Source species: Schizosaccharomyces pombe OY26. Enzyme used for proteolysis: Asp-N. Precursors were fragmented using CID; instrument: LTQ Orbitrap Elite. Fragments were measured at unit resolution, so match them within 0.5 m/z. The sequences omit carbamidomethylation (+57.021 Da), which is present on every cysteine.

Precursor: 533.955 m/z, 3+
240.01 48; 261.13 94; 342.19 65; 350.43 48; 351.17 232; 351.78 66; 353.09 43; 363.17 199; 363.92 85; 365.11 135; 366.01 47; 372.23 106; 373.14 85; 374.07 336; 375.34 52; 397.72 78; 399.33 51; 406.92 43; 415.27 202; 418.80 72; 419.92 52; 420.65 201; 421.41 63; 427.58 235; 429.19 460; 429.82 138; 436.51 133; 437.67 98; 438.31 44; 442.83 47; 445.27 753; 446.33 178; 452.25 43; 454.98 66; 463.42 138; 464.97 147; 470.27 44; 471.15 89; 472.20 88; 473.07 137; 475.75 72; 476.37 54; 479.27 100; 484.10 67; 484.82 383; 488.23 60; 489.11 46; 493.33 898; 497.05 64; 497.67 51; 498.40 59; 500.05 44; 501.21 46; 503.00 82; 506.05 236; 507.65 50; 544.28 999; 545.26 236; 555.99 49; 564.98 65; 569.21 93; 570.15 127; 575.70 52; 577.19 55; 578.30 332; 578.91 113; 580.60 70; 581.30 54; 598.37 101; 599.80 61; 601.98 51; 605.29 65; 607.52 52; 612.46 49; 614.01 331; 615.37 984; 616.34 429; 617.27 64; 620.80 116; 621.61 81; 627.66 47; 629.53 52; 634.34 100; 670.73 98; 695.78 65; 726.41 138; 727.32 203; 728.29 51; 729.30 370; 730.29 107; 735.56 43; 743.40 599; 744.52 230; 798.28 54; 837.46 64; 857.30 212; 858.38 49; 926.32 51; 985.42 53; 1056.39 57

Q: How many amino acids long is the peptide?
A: Residues: 14.

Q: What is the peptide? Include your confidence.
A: DLHSYLQQAVAINK 0.99

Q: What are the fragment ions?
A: 261.13 -> y2; 365.11 -> b6 2+; 372.23 -> y7 2+; 374.07 -> y3; 429.19 -> b7 2+; 436.51 -> y8 2+; 445.27 -> y4; 446.33 -> y4 iso1; 544.28 -> y5; 545.26 -> y5 iso1; 569.21 -> b10-H2O 2+; 578.30 -> b10 2+; 614.01 -> b11 2+; 615.37 -> y6; 616.34 -> y6 iso1; 726.41 -> y7-NH3; 727.32 -> b13 2+; 729.30 -> b6; 730.29 -> b6 iso1; 743.40 -> y7; 744.52 -> y7 iso1; 857.30 -> b7; 858.38 -> b7 iso1; 985.42 -> b8; 1056.39 -> b9